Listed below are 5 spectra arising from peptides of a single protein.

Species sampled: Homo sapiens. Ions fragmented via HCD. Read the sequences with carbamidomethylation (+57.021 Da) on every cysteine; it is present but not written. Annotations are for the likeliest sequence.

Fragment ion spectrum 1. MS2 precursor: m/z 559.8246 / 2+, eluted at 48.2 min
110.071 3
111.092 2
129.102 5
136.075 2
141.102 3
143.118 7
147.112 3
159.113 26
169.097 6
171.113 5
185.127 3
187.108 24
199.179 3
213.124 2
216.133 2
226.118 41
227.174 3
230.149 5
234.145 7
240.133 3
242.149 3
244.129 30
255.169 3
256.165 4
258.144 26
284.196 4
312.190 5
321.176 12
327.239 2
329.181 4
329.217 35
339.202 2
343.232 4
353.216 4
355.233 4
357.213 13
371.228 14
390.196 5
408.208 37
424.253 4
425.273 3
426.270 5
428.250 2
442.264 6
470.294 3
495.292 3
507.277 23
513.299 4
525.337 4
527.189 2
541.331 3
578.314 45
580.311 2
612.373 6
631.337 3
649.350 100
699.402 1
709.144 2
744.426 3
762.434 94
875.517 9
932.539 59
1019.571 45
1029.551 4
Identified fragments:
  147.11 y1 +K
  234.15 y2 +S
  321.18 y3 +S
  408.21 y4 +S
  507.28 y5 +V
  578.31 y6 +A
  649.35 y7 +A
  762.43 y8 +L
  875.52 y9 +L
  932.54 y10 +G
  1019.57 y11 +S
  187.11 b2 +VS
  244.13 b3 +G
  357.21 b4 +L
  470.29 b5 +L
  541.33 b6 +A
  612.37 b7 +A
  129.10 y1-H2O
  390.20 y4-H2O
  631.34 y7-H2O
  744.43 y8-H2O
  169.10 b2-H2O
  226.12 b3-H2O
  339.20 b4-H2O
  159.11 a2
  216.13 a3
  329.22 a4
  143.12 GL-CO internal
  171.11 GL internal
  185.13 LA internal
  199.18 LL-CO internal
  227.17 LL internal
  240.13 SGL-H2O internal
  242.15 AAV internal
  256.17 LAA internal
  258.14 SGL internal
  284.20 GLL internal
  329.18 AAVS internal
  355.23 GLLA internal
  371.23 SGLL internal
Best candidate: VSGLLAAVSSSK [confident, 99%]

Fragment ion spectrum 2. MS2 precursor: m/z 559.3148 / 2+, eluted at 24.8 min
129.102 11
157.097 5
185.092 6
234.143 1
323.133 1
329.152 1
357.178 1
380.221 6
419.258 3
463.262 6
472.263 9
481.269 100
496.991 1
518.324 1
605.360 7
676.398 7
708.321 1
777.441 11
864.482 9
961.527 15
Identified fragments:
  234.14 y2 +SK
  419.26 y4 +GK
  518.32 y5 +V
  605.36 y6 +S
  676.40 y7 +A
  777.44 y8 +T
  864.48 y9 +S
  961.53 y10 +P
  481.27 y10++
  157.10 b2 +GV
  380.22 y8-H2O++
  472.26 y10-H2O++
  129.10 a2
  185.09 PS internal
  357.18 PSTA internal
Best candidate: GVPSTASVGKSK [confident, 99%]

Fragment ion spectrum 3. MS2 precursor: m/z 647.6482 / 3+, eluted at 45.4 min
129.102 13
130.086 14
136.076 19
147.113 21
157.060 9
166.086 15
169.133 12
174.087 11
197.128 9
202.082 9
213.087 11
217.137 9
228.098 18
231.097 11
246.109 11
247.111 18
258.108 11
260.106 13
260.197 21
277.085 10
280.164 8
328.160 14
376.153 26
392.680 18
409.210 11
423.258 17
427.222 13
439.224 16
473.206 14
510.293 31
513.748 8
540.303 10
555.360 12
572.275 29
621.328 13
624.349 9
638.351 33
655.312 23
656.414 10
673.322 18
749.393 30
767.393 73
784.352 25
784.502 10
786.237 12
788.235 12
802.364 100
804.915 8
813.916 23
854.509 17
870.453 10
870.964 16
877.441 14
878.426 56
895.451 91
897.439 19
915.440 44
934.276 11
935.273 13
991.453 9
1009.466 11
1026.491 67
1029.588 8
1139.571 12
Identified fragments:
  147.11 y1 +K
  260.20 y2 +L
  423.26 y3 +Y
  510.29 y4 +S
  638.35 y5 +Q
  767.39 y6 +E
  895.45 y7 +Q
  1026.49 y8 +M
  513.75 y8++
  1139.57 y9 +L
  247.11 b2 +VM[+15.9949]
  376.15 b3 +E
  473.21 b4 +P
  572.28 b5 +V
  673.32 b6 +T
  802.36 b7 +E
  915.44 b8 +L
  129.10 y1-H2O
  130.09 y1-NH3
  621.33 y5-NH3
  877.44 y7-H2O
  878.43 y7-NH3
  439.22 y7-H2O++
  1009.47 y8-NH3
  409.21 b4-CH4SO
  655.31 b6-H2O
  784.35 b7-H2O
  897.44 b8-H2O
  169.13 PV-CO internal
  197.13 PV internal
  213.09 TE-H2O internal
  231.10 TE internal
  258.11 QE internal
  260.11 MQ internal
  277.09 M[+15.9949]E internal
  540.30 PVTEL internal
  136.08 imm(Y)
Best candidate: VM[+15.9949]EPVTELMQEQSYLK [confident, 99%]

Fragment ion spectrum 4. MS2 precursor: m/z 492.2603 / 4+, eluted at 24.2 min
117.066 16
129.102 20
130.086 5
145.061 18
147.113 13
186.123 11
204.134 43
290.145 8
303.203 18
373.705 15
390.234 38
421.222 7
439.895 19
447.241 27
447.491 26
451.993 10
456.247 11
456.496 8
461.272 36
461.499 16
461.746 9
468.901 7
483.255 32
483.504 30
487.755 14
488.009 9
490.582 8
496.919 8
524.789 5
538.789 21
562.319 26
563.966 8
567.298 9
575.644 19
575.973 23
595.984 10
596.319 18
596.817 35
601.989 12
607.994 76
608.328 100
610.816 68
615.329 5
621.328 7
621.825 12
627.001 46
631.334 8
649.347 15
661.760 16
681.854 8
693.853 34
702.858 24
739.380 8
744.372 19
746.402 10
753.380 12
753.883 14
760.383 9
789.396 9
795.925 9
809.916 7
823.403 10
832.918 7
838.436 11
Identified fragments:
  147.11 y1 +K
  204.13 y2 +G
  303.20 y3 +V
  390.23 y4 +S
  461.27 y5 +A
  562.32 y6 +T
  649.35 y7 +S
  746.40 y8 +P
  373.71 y8++
  575.64 y17+++
  607.99 y18+++ +P
  456.25 y18++++
  627.00 y19+++ +G
  145.06 b2 +SG
  610.82 b12++
  439.90 b13+++ +P
  702.86 b14++ +S
  753.38 b15++ +T
  129.10 y1-H2O
  130.09 y1-NH3
  186.12 y2-H2O
  631.33 y7-H2O
  693.85 b14-H2O++
  744.37 b15-H2O++
  823.40 b17-H2O++
  117.07 a2
  487.76 parent-H2O++++
  488.01 parent-NH3++++
  456.50 y18++++ iso1
  575.97 y17+++ iso1
  608.33 y18+++ iso1
  753.88 b15++ iso1
Best candidate: SGPSHANRRTGVPSTASVGK [confident, 99%]

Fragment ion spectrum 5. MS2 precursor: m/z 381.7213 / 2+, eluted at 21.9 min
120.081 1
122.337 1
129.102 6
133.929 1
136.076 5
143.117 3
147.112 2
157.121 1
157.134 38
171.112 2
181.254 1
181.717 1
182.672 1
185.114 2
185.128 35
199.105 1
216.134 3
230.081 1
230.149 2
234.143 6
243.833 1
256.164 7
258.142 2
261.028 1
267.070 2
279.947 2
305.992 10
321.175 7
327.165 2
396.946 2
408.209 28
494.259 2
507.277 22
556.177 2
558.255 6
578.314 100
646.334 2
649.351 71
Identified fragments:
  147.11 y1 +K
  234.14 y2 +S
  321.18 y3 +S
  408.21 y4 +S
  507.28 y5 +V
  578.31 y6 +A
  649.35 y7 +A
  185.13 b2 +LA
  256.16 b3 +A
  129.10 y1-H2O
  216.13 y2-H2O
  157.13 a2
  143.12 AV-CO internal
  171.11 AV internal
  258.14 AVS internal
Best candidate: LAAVSSSK [confident, 99%]

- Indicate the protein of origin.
  Protein ITPRID2 (ITPRID2, P28290).

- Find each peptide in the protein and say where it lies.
  VMEPVTELMQEQSYLK (1067-1082), SGPSHANRRTGVPSTASVGK (1118-1137), GVPSTASVGKSK (1128-1139), VSGLLAAVSSSK (1239-1250), LAAVSSSK (1243-1250).

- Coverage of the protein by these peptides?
  The covered part amounts to 50 of 1259 residues (4%).